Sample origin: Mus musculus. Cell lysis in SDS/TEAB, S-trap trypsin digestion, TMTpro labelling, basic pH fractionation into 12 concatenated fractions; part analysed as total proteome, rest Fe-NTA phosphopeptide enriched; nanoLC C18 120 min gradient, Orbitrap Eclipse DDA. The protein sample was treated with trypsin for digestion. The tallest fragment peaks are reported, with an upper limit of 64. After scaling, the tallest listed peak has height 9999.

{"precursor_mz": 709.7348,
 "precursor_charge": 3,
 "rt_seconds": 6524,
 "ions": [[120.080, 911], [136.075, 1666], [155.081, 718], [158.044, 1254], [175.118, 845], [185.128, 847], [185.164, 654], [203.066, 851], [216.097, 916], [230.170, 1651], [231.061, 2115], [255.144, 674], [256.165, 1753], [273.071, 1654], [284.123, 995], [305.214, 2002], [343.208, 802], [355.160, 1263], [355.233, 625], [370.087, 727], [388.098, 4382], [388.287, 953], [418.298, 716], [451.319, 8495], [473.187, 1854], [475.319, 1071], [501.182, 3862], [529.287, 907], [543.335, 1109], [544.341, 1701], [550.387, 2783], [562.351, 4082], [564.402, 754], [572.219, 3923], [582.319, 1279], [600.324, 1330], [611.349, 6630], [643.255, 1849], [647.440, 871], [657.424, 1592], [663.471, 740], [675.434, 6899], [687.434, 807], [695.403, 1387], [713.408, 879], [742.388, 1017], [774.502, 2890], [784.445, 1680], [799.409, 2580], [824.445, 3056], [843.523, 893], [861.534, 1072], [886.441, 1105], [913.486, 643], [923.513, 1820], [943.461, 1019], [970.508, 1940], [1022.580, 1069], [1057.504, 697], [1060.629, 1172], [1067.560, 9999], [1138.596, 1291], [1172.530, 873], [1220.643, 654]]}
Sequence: (+304.21)-GLSLVSQAPGEALAWAPR
Chance of being right: 99%
PTMs: a TMTpro tag on the N-terminus; Monoisotopic mass: 2126.1809 Da; Error: +0.8 ppm; Protein match: tRNA endonuclease ANKZF1 (Ankzf1, Q80UU1); Protein positions: 54-71; Neutral mass: 2126.183 Da; Residues the ladder does not order: G1-L2, A16-P17
Peak identities: 175.12 -> y1, 255.14 -> y2-NH3, 256.17 -> internal-ALA, 284.12 -> internal-PGE, 305.21 -> tag ion, 343.21 -> y3, 355.16 -> internal-APGE, 475.32 -> b2, 529.29 -> y4, 544.34 -> b3-H2O, 562.35 -> b3, 600.32 -> y5, 647.44 -> a4, 657.42 -> b4-H2O, 675.43 -> b4, 713.41 -> y6, 774.50 -> b5, 784.45 -> y7, 843.52 -> b6-H2O, 861.53 -> b6, 913.49 -> y8, 970.51 -> y9, 1060.63 -> b8, 1067.56 -> y10, 1138.60 -> y11